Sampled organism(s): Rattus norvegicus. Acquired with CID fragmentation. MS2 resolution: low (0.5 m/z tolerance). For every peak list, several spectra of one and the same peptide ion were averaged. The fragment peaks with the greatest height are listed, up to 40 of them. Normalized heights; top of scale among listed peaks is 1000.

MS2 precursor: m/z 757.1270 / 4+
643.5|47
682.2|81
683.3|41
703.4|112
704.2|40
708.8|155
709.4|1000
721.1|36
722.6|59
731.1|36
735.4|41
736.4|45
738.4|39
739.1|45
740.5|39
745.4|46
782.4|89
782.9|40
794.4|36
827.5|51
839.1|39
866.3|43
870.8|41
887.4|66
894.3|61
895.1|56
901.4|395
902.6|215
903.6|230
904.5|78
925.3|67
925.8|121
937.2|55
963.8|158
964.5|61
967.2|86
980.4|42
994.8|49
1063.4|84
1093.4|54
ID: HDNAEDALNLKQEFDRLDPSAVLDTAK
Posterior probability: 0.99
Monoisotopic mass: 3024.4789 Da; Matched intensity: 57%; Protein match: Leucine-rich PPR motif-containing protein, mitochondrial (Lrpprc, Q5SGE0); Species: Rattus norvegicus; Order not fixed by the main ion series: D2-D6, A7-L8, K11-Q12, E13-D18, P19-K27
Peaks accounted for: 709.4 -> b18+++, 901.4 -> y9+, 902.6 -> y9+ isotope, 963.8 -> y26+++, 782.4 -> y21+++, 967.2 -> y17++, 1063.4 -> b18++, 682.2 -> b6+, 1093.4 -> b10+, 866.3 -> b8+, 980.4 -> b9+, 683.3 -> b6+ isotope, 839.1 -> y15++